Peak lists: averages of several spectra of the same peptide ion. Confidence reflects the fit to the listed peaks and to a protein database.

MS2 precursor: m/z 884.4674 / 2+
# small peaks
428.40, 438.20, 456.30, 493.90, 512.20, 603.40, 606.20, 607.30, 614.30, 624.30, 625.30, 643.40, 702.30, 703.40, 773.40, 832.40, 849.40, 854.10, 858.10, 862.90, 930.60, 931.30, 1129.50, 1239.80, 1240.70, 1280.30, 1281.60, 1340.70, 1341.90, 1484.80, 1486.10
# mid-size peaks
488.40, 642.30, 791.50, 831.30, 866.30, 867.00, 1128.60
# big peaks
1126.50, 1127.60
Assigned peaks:
488.40 y4+
603.40 y5+
702.30 y6+
831.30 y7+
930.60 y8+
1126.50 y10+
1239.80 y11+
1340.70 y12+
1484.80 y14+
791.50 y15++
428.40 b4+
642.30 b6+
624.30 b6-H2O+
614.30 a6+
643.40 b6+ isotope
703.40 y6+ isotope
832.40 y7+ isotope
1127.60 y10+ isotope
1240.70 y11+ isotope
Proposed peptides:
- WPGSTLPVVEVDALER (confidence 99%)
Formula: C80H126N20O25; Explained intensity: 70%; Bonds covered: 10 of 15; Protein's organism: Escherichia coli; Order not shown by the fragments: G3-S4, P7-V8, A13-R16

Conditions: The sample material stems from Escherichia coli. The fragmentation method was CID. Low-resolution MS/MS; allow 0.5 m/z on fragment masses.